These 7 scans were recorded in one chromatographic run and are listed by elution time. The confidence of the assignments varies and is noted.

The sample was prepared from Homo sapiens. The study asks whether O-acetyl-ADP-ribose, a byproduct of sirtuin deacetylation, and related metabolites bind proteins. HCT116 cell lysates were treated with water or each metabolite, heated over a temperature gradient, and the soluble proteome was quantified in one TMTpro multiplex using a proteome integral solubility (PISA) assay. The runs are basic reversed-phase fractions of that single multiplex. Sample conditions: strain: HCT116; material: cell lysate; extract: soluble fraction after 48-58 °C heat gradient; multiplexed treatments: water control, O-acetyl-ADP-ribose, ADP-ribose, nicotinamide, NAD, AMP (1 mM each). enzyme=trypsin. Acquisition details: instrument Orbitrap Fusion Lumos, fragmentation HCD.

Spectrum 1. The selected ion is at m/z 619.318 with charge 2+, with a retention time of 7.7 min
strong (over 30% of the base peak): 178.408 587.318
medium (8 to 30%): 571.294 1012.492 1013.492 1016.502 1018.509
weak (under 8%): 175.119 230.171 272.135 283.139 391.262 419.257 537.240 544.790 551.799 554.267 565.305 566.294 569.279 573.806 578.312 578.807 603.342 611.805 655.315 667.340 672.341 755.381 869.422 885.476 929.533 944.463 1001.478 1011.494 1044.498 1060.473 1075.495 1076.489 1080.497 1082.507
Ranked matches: {"[TMTpro]-NM[Oxidation]TPGQNR": "about even, 60%", "anything else": "about even, 40%"}
Fragment ions:
* 175.119 = y1
* 571.294 = y5
* 672.341 = y6
* 419.257 = b1
* 566.294 = b2
* 667.340 = b3
* 272.135 = y2-NH3
* 554.267 = y5-NH3
* 655.315 = y6-NH3
* 755.381 = y7-CH4SO
* 603.342 = b3-CH4SO
* 885.476 = b6-CH4SO
* 391.262 = a1
* 587.318 = precursor-CH4SO^2

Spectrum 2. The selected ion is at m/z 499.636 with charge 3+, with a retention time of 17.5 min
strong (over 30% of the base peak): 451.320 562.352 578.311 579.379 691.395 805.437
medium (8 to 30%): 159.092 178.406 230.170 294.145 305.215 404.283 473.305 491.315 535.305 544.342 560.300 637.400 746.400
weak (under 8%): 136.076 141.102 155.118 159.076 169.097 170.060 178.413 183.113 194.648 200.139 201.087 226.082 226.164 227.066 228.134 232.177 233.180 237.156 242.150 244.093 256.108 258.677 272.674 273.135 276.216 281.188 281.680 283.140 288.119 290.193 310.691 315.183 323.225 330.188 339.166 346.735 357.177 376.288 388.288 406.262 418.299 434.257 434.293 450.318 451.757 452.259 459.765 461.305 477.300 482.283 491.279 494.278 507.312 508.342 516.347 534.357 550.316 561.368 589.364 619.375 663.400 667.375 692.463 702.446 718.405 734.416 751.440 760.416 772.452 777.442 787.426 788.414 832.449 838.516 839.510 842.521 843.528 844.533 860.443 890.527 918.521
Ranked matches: {"[TMTpro]-VSAENLQK[TMTpro]": "highly likely, 90%"}
Elemental formula: C53[13C]14H115N13[15N]4O20 | Monoisotopic mass: 1495.8855 Da | Share of listed intensity explained: 64% | Bonds covered: 7 of 7 | Residues whose order the peaks leave open: none
Fragment ions:
* 451.320 = y1
* 226.164 = y1^2
* 579.379 = y2
* 290.193 = y2^2
* 692.463 = y3
* 346.735 = y3^2
* 404.283 = b1
* 491.315 = b2
* 562.352 = b3
* 691.395 = b4
* 805.437 = b5
* 918.521 = b6
* 434.293 = y1-NH3
* 561.368 = y2-H2O
* 281.680 = y2-NH3^2
* 459.765 = y5-NH3^2
* 473.305 = b2-H2O
* 544.342 = b3-H2O
* 787.426 = b5-H2O
* 788.414 = b5-NH3
* 376.288 = a1
* 534.357 = a3
* 663.400 = a4
* 777.442 = a5
* 890.527 = a6
* 159.076 = int(SA)
* 200.139 = int(NL-CO)
* 201.087 = int(AE)
* 226.082 = int(EN-H2O)
* 228.134 = int(NL)
* 242.150 = int(LQ)
* 244.093 = int(EN)
* 288.119 = int(SAE)
* 339.166 = int(ENL-H2O)
* 357.177 = int(ENL)
* 305.215 = whole tag

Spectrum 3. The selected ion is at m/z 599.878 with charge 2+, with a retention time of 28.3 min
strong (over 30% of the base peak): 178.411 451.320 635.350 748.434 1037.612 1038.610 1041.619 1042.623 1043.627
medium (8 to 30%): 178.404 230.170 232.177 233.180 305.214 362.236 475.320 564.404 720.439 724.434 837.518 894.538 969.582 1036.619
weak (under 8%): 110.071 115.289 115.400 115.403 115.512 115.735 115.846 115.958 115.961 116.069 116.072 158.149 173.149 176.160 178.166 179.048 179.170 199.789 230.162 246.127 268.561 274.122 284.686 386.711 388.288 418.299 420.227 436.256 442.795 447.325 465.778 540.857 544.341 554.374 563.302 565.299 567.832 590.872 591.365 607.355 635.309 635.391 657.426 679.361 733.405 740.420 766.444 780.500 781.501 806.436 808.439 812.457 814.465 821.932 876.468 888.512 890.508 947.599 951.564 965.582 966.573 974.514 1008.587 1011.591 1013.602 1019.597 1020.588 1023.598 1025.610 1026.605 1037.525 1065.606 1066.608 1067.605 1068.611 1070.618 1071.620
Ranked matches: unknown

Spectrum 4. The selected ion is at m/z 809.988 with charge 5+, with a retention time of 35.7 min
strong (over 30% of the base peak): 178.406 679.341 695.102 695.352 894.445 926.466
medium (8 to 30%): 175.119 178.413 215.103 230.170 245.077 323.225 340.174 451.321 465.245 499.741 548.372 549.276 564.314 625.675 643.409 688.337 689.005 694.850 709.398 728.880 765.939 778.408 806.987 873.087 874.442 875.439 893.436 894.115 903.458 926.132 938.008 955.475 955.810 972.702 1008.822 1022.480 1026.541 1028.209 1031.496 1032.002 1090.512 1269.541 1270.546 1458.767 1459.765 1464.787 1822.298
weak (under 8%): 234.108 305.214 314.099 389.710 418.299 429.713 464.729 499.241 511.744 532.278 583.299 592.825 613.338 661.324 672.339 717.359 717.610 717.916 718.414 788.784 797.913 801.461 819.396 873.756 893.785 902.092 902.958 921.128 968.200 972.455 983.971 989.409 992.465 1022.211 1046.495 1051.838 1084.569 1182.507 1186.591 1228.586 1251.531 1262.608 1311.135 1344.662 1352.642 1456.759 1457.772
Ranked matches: not identified

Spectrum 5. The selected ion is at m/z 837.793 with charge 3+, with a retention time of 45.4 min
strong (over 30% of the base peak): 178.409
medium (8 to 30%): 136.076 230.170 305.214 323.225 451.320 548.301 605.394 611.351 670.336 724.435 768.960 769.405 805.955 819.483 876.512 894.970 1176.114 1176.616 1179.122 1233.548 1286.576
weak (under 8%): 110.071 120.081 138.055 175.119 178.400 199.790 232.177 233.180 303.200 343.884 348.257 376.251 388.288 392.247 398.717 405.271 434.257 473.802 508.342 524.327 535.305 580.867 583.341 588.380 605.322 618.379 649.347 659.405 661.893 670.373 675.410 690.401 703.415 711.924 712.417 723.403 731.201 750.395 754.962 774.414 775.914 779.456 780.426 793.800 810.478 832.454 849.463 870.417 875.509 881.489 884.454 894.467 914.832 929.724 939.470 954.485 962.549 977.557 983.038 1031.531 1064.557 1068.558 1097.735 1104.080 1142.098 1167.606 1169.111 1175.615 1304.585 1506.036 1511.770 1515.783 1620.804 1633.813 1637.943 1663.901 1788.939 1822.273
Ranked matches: not identified

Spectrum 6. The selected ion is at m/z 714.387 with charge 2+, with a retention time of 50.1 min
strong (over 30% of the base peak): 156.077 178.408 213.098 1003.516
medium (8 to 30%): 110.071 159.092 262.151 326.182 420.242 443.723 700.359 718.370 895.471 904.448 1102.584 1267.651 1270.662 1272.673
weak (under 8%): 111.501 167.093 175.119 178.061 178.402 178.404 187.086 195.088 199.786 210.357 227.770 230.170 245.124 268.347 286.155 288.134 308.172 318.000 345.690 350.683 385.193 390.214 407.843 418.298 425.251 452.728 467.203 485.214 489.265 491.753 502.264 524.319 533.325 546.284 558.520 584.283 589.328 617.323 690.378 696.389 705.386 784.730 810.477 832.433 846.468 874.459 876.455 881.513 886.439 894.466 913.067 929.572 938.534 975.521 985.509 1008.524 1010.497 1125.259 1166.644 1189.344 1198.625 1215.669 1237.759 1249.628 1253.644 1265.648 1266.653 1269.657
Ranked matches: not identified

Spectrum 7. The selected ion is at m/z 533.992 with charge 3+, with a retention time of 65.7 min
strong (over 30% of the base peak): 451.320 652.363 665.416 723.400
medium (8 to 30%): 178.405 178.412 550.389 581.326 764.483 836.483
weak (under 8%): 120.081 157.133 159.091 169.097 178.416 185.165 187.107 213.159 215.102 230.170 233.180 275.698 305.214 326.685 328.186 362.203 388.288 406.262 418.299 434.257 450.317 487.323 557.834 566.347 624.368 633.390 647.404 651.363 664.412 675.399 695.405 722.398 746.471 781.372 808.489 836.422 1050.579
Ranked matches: {"[TMTpro]-EFAAIVDVK[TMTpro]": "almost certain, 99%"}
Elemental formula: C62[13C]14H124N12[15N]4O20 | Monoisotopic mass: 1598.9529 Da | Share of listed intensity explained: 79% | Bonds covered: 8 of 8 | Residues whose order the peaks leave open: none
Fragment ions:
* 451.320 = y1
* 550.389 = y2
* 275.698 = y2^2
* 665.416 = y3
* 764.483 = y4
* 434.257 = b1
* 581.326 = b2
* 652.363 = b3
* 723.400 = b4
* 836.483 = b5
* 1050.579 = b7
* 647.404 = y3-H2O
* 746.471 = y4-H2O
* 406.262 = a1
* 624.368 = a3
* 695.405 = a4
* 808.489 = a5
* 185.165 = int(IV-CO)
* 187.107 = int(VD-CO)
* 213.159 = int(IV)
* 215.102 = int(VD)
* 328.186 = int(IVD)
* 120.081 = imm F
* 305.214 = whole tag